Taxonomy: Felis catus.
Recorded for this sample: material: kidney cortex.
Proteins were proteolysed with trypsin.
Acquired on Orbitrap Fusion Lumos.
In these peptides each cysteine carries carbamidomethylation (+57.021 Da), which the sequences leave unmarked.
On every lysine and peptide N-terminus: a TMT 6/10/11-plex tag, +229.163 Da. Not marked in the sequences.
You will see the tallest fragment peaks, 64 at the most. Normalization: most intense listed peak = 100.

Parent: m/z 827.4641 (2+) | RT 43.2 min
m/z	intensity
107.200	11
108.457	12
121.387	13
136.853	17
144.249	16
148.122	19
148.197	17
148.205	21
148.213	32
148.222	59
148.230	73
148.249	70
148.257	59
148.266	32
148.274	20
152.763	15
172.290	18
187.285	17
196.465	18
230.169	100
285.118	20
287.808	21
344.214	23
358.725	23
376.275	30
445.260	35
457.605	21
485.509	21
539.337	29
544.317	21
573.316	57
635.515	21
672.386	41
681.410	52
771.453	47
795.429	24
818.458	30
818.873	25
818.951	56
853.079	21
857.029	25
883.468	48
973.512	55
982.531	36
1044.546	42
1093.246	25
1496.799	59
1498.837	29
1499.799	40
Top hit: NTQVVSDAAYK [very high]
Molecular formula: C67[13C]8H122N16[15N]2O23; Error: -0.2 ppm; Intensity explained: 42%; Cleavages seen: 9 of 10; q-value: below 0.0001; Precursor neutral mass: 1652.914 Da; Stretches of unproven order: S6-D7
Peak annotations: tag ion = 230.169 | b1+ = 344.214 | y1+ = 376.275 | b2+ = 445.260 | y2+ = 539.337 | b3+ = 573.316 | b4+ = 672.386 | y4+ = 681.410 | b5+ = 771.453 | precursor-H2O++ = 818.458 | precursor-NH3++ = 818.951 | y6+ = 883.468 | b7+ = 973.512 | y7+ = 982.531 | b8+ = 1044.546